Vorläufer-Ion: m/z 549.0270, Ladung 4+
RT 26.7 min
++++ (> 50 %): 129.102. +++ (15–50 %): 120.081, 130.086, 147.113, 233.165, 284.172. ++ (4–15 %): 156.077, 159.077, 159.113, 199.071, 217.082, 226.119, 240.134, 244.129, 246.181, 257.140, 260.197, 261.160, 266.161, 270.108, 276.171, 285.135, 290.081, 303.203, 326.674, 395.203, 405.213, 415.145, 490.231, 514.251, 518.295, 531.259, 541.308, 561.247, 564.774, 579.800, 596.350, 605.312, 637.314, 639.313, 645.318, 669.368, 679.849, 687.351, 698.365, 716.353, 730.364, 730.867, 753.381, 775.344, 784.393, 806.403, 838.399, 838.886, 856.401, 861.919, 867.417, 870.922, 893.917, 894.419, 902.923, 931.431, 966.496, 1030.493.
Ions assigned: 120.081 (imm. F) | 129.102 (y1-H2O) | 130.086 (y1-NH3) | 147.113 (y1) | 233.165 (a2) | 261.160 (b2) | 266.161 (y2-H2O) | 284.172 (y2) | 326.674 (y5-NH3++) | 395.203 (y3-H2O) | 405.213 (internal FKE) | 490.231 (internal DKVM[+15.9949]) | 518.295 (b4) | 541.308 (y4) | 579.800 (y9++) | 605.312 (y10-CH4SO++) | 637.314 (y10++) | 669.368 (y5) | 698.365 (y12-CH4SO++) | 730.364 (y12++) | 730.867 (y12++ isotope) | 784.393 (y6) | 806.403 (y14-CH4SO++) | 838.399 (y14++) | 870.922 (y15-CH4SO++) | 893.917 (y15-H2O++) | 894.419 (y15-H2O++ isotope) | 902.923 (y15++) | 931.431 (y7) | 966.496 (y8-CH4SO) | 1030.493 (y8)
Possible identities:
#1 LFKESESVDKVM[+15.9949]DQKEHK	near certain, 99%
PTMs: oxidation on M12
Chemical formula: C94H153N25O33S
Precursor mass error: +0.3 ppm
Protein: Heterogeneous nuclear ribonucleoprotein D0 (HNRNPD, Q14103)

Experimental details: This sample is of Homo sapiens origin. Recorded for this sample: clinical group: histologically normal; time: fetal; material: liver; extract: basic reversed-phase peptide fractionation; method: basic reversed-phase fractionation, LTQ Orbitrap Elite; fraction: 30. Ions fragmented via HCD.